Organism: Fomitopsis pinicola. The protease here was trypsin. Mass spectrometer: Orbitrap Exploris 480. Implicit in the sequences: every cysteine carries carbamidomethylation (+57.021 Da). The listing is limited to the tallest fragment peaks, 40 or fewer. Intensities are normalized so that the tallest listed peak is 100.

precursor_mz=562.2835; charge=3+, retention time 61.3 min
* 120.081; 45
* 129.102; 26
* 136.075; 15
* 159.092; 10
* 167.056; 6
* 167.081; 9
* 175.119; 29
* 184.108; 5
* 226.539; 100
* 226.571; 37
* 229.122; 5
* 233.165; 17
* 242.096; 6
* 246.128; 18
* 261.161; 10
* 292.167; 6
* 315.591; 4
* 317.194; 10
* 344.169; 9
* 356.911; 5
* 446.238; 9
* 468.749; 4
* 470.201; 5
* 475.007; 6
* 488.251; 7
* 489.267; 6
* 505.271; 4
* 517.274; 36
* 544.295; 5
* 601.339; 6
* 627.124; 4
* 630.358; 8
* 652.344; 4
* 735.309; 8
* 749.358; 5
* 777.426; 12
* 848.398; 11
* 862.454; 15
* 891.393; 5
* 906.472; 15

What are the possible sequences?
QMVEYKEFLAEAAR
Probability: 99%

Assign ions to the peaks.
120.081 [imm F] | 136.075 [imm Y] | 175.119 [y1] | 242.096 [b2-18] | 317.194 [y3] | 446.238 [y4] | 517.274 [y5] | 630.358 [y6] | 777.426 [y7] | 891.393 [b7-17] | 906.472 [y8]

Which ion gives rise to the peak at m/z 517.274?
The peak at m/z 517.274 is y5: the last 5 residues (AEAAR), charge 1+.

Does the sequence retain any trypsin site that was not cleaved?
1 skipped, after K6.

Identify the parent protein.
Probable threonine--tRNA ligase, cytoplasmic (FOMPIDRAFT_1026618, S8F2H6, Fomitopsis schrenkii), residues 305 to 318.

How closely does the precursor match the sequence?
Calculation gives m/z 562.2836, hence an error of -0.2 ppm.